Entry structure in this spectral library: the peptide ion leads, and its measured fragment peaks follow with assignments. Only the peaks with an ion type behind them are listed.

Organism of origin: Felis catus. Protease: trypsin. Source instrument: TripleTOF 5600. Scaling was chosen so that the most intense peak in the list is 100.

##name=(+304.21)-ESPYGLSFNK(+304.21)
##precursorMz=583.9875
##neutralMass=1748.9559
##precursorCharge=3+
m/z (Th)	RA %	Annotation
136.077	24	Imm-Y
305.211	27	intact tag
318.146	9	int PYG
434.253	71	b_1
451.315	67	y_1
493.289	13	a_2
503.277	49	b_2-H2O
521.284	100	b_2
548.339	11	y_2-NH3
565.363	37	y_2
618.343	13	b_3
781.400	29	b_4
799.466	14	y_4
838.424	88	b_5
951.500	7	b_6
1020.518	8	b_7-H2O
$$$$
Chance of being right: 99%

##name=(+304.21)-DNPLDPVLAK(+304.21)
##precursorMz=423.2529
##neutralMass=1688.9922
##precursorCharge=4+
m/z (Th)	RA %	Annotation
305.211	35	intact tag
326.172	28	int PLD
420.238	88	b_1
451.315	72	y_1
506.291	10	a_2
517.249	10	b_2-NH3
522.363	32	y_2
534.281	100	b_2
631.336	5	b_3
635.439	10	y_3
744.419	7	b_4
842.422	7	b_5-NH3
859.456	10	b_5
$$$$
Chance of being right: 99%